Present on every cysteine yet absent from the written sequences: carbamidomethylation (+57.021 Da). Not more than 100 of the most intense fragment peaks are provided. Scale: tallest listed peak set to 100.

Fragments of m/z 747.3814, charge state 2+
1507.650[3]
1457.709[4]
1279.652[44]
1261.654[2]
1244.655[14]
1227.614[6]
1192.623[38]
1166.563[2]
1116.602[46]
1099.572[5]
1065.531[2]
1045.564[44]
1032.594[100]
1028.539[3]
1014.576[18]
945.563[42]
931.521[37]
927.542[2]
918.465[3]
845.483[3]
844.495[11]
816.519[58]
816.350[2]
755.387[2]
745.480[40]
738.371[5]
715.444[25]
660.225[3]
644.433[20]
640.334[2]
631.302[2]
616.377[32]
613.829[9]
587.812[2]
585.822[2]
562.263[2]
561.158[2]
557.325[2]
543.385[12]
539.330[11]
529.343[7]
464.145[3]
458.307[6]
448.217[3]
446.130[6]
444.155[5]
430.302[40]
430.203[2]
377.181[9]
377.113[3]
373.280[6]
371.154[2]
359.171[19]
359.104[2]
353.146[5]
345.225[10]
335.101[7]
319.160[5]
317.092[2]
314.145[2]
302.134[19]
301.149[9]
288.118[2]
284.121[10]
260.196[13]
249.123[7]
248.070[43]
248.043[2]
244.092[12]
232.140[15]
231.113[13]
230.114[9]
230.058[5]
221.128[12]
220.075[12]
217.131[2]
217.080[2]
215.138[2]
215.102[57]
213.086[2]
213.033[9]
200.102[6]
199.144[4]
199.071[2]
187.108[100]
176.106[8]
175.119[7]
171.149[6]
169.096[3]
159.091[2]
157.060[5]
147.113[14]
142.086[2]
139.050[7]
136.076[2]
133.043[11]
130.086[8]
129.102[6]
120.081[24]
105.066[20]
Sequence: DVSCSEATTIGLIK (confidence 99%)
Chemical formula: C62H108N16O24S
Theoretical neutral mass: 1492.7443 Da
Cleavages seen: 12 of 13
Neutral mass: 1492.748 Da
Order taken from the database: D1-V2
Ions assigned:
y1-H2O 129.10
y1-NH3 130.09
immonium C(cam) 133.04
y1 147.11
a2 187.11
int(SE-H2O) 199.07
b2 215.10
int(TI) 215.14
int(SE) 217.08
int(SC-CO) 220.08
int(SC-H2O) 230.06
int(SC) 248.07
y2 260.20
b3-H2O 284.12
int(SEA) 288.12
b3 302.13
int(SCS-H2O) 317.09
int(SCS) 335.10
int(CSE-H2O) 359.10
y3 373.28
int(CSE) 377.11
y4 430.30
b4-H2O 444.16
int(SCSE) 464.15
y5 543.39
y11-H2O++ 587.81
y12++ 640.33
y6 644.43
b6-H2O 660.23
precursor-H2O++ 738.37
y7 745.48
y8 816.52
y9-H2O 927.54
y9 945.56
y10-H2O 1014.58
y10 1032.59
y11 1192.62
y12-H2O 1261.65
y12 1279.65

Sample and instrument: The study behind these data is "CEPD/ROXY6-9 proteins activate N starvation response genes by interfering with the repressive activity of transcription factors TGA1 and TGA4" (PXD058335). Source organism: Arabidopsis thaliana. enzyme=trypsin. The spectra were recorded on Q Exactive HF. Fragment m/z values are singly charged equivalents where a charge could be assigned, and as recorded otherwise.